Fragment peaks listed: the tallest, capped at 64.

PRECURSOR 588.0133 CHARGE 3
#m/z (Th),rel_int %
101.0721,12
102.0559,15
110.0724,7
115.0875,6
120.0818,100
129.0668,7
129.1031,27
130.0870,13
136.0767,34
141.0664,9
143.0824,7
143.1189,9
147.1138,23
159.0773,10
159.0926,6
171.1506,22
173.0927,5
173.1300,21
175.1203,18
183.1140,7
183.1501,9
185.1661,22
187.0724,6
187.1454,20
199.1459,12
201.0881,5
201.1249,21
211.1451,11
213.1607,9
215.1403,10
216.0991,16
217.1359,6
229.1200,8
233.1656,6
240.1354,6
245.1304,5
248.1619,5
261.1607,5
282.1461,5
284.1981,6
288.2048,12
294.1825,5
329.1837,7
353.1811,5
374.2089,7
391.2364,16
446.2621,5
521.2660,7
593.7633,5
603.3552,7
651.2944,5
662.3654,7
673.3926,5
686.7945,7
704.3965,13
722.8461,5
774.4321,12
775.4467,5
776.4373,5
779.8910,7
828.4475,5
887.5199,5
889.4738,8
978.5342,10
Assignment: LVAAPLYFITVQALDK
Match probability: 99%
Chemical formula: C85H136N18O22
Error: +5.9 ppm
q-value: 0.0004
Species: Candida albicans
Observed mass: 1761.018 Da
Peak identities: 120.08 (imm(F)), 136.08 (imm(Y)), 129.10 (y1-H2O), 147.11 (y1), 185.17 (a2), 130.09 (y1-NH3), 704.40 (y12^2), 774.43 (y7), 101.07 (imm(Q)), 213.16 (b2), 374.21 (PLY internal), 329.18 (TVQ internal), 284.20 (b3), 240.14 (AAP internal), 673.39 (y6), 775.45 (y14^2), 887.52 (y8), 446.26 (y4)

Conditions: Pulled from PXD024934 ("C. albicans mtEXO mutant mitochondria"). Sampled organism(s): Candida albicans. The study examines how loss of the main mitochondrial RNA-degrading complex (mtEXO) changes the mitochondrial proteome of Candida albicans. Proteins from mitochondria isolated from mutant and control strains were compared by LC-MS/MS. Isolated mitochondria; filter-aided sample preparation with trypsin digestion on 30 kDa spin filters; LC-MS/MS on an LTQ Orbitrap Elite. The digest was prepared with trypsin. Instrument: LTQ Orbitrap Elite; fragmentation: HCD.